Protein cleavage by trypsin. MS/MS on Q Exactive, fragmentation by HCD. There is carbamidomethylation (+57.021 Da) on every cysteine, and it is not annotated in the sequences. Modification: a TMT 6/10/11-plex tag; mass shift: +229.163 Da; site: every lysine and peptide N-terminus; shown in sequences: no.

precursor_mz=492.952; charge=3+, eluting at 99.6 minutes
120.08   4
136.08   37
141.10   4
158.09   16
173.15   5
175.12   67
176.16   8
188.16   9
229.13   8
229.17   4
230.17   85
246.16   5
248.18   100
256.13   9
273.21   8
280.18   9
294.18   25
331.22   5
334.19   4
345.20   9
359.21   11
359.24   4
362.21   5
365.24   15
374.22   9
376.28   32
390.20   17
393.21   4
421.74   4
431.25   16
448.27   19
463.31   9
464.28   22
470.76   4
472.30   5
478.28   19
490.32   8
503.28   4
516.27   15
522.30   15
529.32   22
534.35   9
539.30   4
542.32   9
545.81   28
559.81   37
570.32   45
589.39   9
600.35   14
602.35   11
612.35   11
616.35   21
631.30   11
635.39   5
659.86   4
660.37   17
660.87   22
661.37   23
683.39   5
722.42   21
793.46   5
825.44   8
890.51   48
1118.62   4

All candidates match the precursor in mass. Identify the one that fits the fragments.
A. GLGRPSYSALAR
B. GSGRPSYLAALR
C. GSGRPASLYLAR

C, that is, GSGRPASLYLAR.

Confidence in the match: 0.99
Identified fragments: y1 at 175.12, y2 at 246.16, y3 at 359.24, y4 at 522.30, y5 at 635.39, y6 at 722.42, y7 at 793.46, y8 at 890.51, b2 at 374.22, b3 at 431.25, b4(2+) at 294.18, b7(2+) at 421.74, b8(2+) at 478.28, b9 at 1118.62, b9(2+) at 559.81, b10(2+) at 616.35, y1-NH3 at 158.09, y2-NH3 at 229.13, b4-NH3 at 570.32, b5-NH3(2+) at 334.19, b7-NH3 at 825.44, int(PAS) at 256.13, immonium Y at 136.08, intact tag at 230.17